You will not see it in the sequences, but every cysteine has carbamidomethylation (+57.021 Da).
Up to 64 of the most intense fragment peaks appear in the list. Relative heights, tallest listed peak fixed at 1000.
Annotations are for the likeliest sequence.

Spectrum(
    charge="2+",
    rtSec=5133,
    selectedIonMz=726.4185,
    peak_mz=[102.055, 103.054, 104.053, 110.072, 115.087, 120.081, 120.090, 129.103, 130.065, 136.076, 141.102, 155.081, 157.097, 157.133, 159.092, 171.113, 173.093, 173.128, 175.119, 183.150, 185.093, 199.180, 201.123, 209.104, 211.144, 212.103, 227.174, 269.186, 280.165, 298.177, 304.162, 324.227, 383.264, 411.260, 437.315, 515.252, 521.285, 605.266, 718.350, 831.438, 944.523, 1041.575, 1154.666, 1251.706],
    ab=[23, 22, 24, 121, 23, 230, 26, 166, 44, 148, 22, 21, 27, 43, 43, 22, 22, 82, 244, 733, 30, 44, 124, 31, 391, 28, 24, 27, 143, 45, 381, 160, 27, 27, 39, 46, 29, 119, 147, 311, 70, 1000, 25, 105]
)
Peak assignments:
1041.58  y_8+
183.15  PL-CO internal
211.14  PL internal
304.16  y_2+
831.44  y_6+
175.12  y_1+
324.23  LPI internal
718.35  y_5+
280.17  b_3-H2O+
201.12  b_2+
605.27  y_4+
1251.71  y_10+
173.13  a_2+
944.52  y_7+
298.18  b_3+
199.18  IL-CO internal
159.09  Imm-W
437.32  LPIL internal
185.09  SP internal
521.29  y_8++
157.10  SP-CO internal
411.26  b_4+
383.26  a_4+
1154.67  y_9+
227.17  IL internal
102.06  Imm-E
Best candidate: LSPLPILLWDER 99%
Formula: C69H110N16O18; Precursor error: +2.8 ppm; Backbone bonds with an ion: 9 of 11; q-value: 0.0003; From protein: Putative pre-16S rRNA nuclease (HYPDE_35168, N0BF03); Residues: 115-126; Observed mass: 1450.822 Da; Order not fixed by the main ion series: L1-S2, W9-D10

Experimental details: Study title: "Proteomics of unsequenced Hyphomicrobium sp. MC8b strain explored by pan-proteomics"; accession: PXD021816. Source species: Hyphomicrobium sp. MC8b. Conditions of this sample: strain: MC8b; material: cells; medium: mineral minimal medium; time: exponential phase; genome: PRJEB40967. Proteins were cut into peptides with trypsin. Acquired on Q Exactive HF.